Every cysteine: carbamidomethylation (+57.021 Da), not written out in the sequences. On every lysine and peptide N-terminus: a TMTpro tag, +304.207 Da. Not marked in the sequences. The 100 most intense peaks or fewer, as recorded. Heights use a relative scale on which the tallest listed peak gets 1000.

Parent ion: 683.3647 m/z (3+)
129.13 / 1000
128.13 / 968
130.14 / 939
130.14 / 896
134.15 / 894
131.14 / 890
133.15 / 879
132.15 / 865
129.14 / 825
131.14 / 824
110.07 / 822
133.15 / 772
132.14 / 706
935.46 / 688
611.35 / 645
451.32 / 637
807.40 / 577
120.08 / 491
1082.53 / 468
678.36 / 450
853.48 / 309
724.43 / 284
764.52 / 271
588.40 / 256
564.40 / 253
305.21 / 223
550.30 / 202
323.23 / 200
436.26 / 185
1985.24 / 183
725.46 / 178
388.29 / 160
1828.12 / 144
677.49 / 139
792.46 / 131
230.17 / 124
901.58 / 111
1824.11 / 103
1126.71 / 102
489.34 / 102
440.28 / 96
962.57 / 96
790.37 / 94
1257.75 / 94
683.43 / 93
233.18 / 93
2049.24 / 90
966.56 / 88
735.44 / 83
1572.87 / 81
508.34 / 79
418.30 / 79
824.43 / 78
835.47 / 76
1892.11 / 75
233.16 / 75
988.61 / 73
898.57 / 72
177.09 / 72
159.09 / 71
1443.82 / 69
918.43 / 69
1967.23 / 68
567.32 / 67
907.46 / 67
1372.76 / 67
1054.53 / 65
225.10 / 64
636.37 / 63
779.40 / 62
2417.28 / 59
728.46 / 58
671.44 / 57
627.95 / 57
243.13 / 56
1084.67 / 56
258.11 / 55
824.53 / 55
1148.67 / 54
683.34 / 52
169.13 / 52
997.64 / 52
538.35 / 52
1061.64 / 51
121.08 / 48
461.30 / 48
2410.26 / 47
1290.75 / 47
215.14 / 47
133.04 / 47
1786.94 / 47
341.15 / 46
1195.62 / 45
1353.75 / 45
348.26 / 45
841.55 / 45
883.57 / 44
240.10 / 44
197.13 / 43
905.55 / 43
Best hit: MNQEQFIELCK 0.99
Elemental formula: C77[13C]14H148N18[15N]4O26S2; Calculated mass: 2047.0728 Da; Intensity explained: 73%; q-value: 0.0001; Measured neutral mass: 2047.072 Da; Residues whose order the peaks leave open: none
Ions assigned: 451.32 y1+, 611.35 y2+, 724.43 y3+, 853.48 y4+, 966.56 y5+, 436.26 b1+, 550.30 b2+, 678.36 b3+, 807.40 b4+, 935.46 b5+, 1082.53 b6+, 1195.62 b7+, 835.47 y4-H2O+, 790.37 b4-NH3+, 918.43 b5-NH3+, 779.40 a4+, 907.46 a5+, 1054.53 a6+, 215.14 int. IE-CO, 240.10 int. QE-H2O, 243.13 int. IE, 258.11 int. QE, 120.08 immonium F, 133.04 immonium C(cam), 305.21 whole tag, 128.13 reporter, 129.13 reporter, 129.14 reporter, 130.14 reporter, 130.14 reporter, 131.14 reporter, 131.14 reporter, 132.14 reporter, 132.15 reporter, 133.15 reporter, 133.15 reporter, 134.15 reporter, 121.08 immonium F 13C

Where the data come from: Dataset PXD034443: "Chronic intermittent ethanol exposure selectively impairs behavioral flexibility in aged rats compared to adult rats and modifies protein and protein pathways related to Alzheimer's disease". The sample originates from Rattus norvegicus. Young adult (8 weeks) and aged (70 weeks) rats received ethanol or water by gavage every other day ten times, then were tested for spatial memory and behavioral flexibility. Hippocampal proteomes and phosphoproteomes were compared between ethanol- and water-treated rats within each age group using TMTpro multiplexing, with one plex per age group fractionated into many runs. Sample details: material: hippocampus; time: aged (70 weeks old at start); tmt mix: ethanol gavage and water gavage rats; fraction: 3. The sample was digested using trypsin. MS instrument: Q Exactive HF.